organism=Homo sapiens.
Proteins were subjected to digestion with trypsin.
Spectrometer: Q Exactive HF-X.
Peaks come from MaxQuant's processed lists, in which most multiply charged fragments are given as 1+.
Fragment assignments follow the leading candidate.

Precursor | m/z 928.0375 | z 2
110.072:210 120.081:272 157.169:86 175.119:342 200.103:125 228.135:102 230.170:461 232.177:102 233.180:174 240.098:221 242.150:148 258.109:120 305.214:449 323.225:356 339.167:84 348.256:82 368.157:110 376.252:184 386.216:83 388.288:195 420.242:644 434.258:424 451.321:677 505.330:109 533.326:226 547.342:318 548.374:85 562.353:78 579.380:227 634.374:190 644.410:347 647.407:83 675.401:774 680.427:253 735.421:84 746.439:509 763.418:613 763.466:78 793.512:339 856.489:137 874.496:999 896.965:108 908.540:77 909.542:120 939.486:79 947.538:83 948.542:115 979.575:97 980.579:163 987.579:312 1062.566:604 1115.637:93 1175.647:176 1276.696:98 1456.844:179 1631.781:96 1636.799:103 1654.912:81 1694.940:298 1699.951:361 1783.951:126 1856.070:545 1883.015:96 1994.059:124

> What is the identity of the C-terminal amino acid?
It is lysine (K).

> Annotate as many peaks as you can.
* 451.321 = y1
* 579.380 = y2
* 680.427 = y3
* 793.512 = y4
* 908.540 = y5
* 979.575 = y6
* 420.242 = b1
* 533.326 = b2
* 634.374 = b3
* 763.418 = b4
* 947.538 = b6
* 1062.566 = b7
* 1175.647 = b8
* 1276.696 = b9
* 562.353 = y2-17
* 505.330 = a2
* 735.421 = a4
* 305.214 = tag ion

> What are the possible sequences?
{"[+304.2071]-N[+0.9840]ITEIADLTQK[+304.2071]": 0.99}